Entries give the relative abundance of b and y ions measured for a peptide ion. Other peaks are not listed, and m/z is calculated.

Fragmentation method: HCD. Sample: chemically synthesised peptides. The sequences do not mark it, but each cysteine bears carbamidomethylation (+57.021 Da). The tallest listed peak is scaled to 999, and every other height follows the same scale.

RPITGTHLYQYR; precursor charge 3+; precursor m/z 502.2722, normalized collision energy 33
175.119; 104 y1,
338.182; 60 y2,
367.245; 30 b3,
382.214; 626 b7^2,
438.756; 149 b8^2,
440.227; 209 y6^2,
466.241; 209 y3,
490.751; 15 y7^2,
520.288; 45 b9^2,
525.314; 89 b5,
569.786; 45 y9^2,
584.317; 45 b10^2,
626.362; 597 b6,
629.304; 999 y4,
665.849; 15 b11^2,
674.854; 89 y11^2,
742.388; 671 y5,
763.421; 224 b7,
879.447; 60 y6,
1138.564; 30 y9

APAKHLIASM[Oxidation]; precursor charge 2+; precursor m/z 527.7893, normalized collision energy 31
166.053; 839 y1,
169.097; 130 b2,
253.085; 999 y2,
324.122; 460 y3,
366.232; 140 b7^2,
368.229; 140 b4,
401.750; 120 b8^2,
437.206; 80 y4,
492.271; 390 y9^2,
618.372; 360 b6,
731.456; 629 b7,
802.493; 430 b8,
815.444; 60 y7,
886.482; 130 y8,
889.525; 170 b9

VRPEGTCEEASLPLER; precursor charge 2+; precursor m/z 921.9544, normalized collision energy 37
175.119; 999 y1,
256.177; 376 b2,
304.162; 91 y2,
482.272; 221 b4,
514.298; 402 y4,
529.732; 156 b9^2,
565.251; 104 b10^2,
608.767; 65 b11^2,
627.382; 117 y5,
714.414; 130 y6,
785.452; 376 y7,
794.370; 169 y14^2,
872.420; 65 y15^2,
914.494; 260 y8,
929.415; 143 b8,
1043.537; 91 y9,
1058.457; 195 b9,
1129.494; 65 b10,
1203.567; 117 y10,
1216.526; 234 b11,
1304.615; 65 y11,
1329.610; 337 b12,
1361.637; 389 y12,
1490.679; 104 y13,
1587.732; 714 y14,
1668.790; 143 b15

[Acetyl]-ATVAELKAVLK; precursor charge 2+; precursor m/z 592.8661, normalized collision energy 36
147.113; 280 y1,
215.103; 689 b2,
260.197; 220 y2,
314.171; 589 b3,
336.244; 20 y6^2,
359.265; 80 y3,
378.219; 10 b7^2,
385.208; 290 b4,
400.766; 20 y7^2,
430.302; 230 y4,
436.284; 310 y8^2,
485.818; 200 y9^2,
514.251; 190 b5,
536.342; 180 y10^2,
558.397; 190 y5,
627.335; 70 b6,
671.481; 260 y6,
800.524; 390 y7,
826.467; 150 b8,
871.561; 999 y8,
925.535; 90 b9,
970.630; 150 y9,
1038.619; 10 b10,
1071.677; 30 y10

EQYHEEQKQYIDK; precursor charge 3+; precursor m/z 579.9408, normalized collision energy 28
147.113; 270 y1,
258.108; 190 b2,
262.140; 260 y2,
375.224; 50 y3,
397.724; 60 y6^2,
421.172; 10 b3,
461.753; 150 y7^2,
526.275; 50 y8^2,
536.738; 40 b8^2,
538.287; 190 y4,
558.231; 20 b4,
590.796; 220 y9^2,
600.768; 40 b9^2,
659.325; 589 y10^2,
666.346; 220 y5,
682.299; 40 b10^2,
687.273; 20 b5,
740.857; 999 y11^2,
794.441; 70 y6,
796.355; 260 b12^2,
804.886; 60 y12^2,
816.316; 90 b6,
944.374; 70 b7,
1051.542; 20 y8,
1072.469; 20 b8,
1180.584; 40 y9

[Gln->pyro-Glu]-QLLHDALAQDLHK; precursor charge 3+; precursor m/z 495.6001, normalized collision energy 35
147.113; 70 y1,
199.132; 10 y3^2,
225.123; 10 b2,
256.645; 20 y4^2,
284.172; 280 y2,
295.650; 70 b5^2,
320.674; 30 y5^2,
331.169; 10 b6^2,
356.193; 80 y6^2,
397.256; 140 y3,
412.735; 10 y7^2,
475.266; 110 b4,
512.283; 230 y4,
574.296; 40 y10^2,
590.293; 679 b5,
640.341; 170 y5,
661.330; 999 b6,
711.378; 240 y6,
774.414; 280 b7,
824.462; 10 y7,
845.452; 60 b8,
1088.537; 20 b10

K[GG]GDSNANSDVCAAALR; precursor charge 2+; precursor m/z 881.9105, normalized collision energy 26
175.119; 210 y1,
288.203; 120 y2,
300.167; 150 b2,
359.240; 300 y3,
415.194; 420 b3,
430.277; 300 y4,
501.314; 200 y5,
502.226; 220 b4,
616.269; 240 b5,
661.345; 539 y6,
687.306; 450 b6,
760.413; 310 y7,
801.349; 260 b7,
875.440; 280 y8,
962.472; 669 y9,
1076.515; 999 y10,
1102.476; 220 b10,
1147.552; 659 y11,
1261.595; 320 y12,
1333.544; 110 b12,
1348.627; 470 y13,
1404.581; 190 b13,
1463.654; 220 y14

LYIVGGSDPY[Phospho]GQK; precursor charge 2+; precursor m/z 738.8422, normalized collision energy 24
147.113; 20 y1,
277.155; 679 b2,
332.193; 20 y3,
390.239; 579 b3,
489.307; 200 b4,
494.692; 10 y9^2,
544.226; 90 y10^2,
546.329; 80 b5,
600.768; 330 y11^2,
603.350; 20 b6,
672.275; 270 y5,
682.300; 80 y12^2,
690.382; 10 b7,
787.302; 70 y6,
805.409; 60 b8,
874.334; 80 y7,
931.356; 250 y8,
988.377; 999 y9,
1087.446; 619 y10,
1200.530; 210 y11

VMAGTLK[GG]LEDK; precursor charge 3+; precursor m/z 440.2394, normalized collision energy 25
147.113; 350 y1,
231.116; 420 b2,
262.140; 340 y2,
373.706; 100 y5^2,
391.182; 290 y3,
430.248; 220 y6^2,
480.772; 250 y7^2,
504.266; 759 y4,
509.282; 380 y8^2,
529.289; 160 b9^2,
544.801; 999 y9^2,
610.321; 529 y10^2,
746.404; 749 y5,
859.488; 390 y6,
1017.557; 300 y8

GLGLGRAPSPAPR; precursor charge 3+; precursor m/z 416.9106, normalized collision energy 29
171.113; 80 b2,
175.119; 30 y1,
220.634; 20 y4^2,
228.134; 50 b3,
272.172; 20 y2,
343.209; 20 y3,
440.262; 70 y4,
454.757; 190 y9^2,
511.299; 70 y10^2,
539.809; 999 y11^2,
624.346; 80 y6,
695.383; 50 y7

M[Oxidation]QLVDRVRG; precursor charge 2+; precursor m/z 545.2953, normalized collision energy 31
232.140; 69 y2,
244.159; 999 y4^2,
276.101; 444 b2,
301.672; 28 y5^2,
331.209; 125 y3,
351.206; 55 y6^2,
389.185; 333 b3,
407.748; 139 y7^2,
471.778; 222 y8^2,
487.310; 721 y4,
488.254; 69 b4,
507.779; 347 b8^2,
602.337; 42 y5,
603.281; 208 b5,
701.405; 42 y6,
759.382; 42 b6,
814.489; 97 y7,
858.450; 28 b7

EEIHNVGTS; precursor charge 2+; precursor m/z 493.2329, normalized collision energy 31
106.050; 999 y1,
207.098; 606 y2,
509.235; 491 b4,
623.278; 426 b5,
722.347; 377 b6,
779.368; 410 b7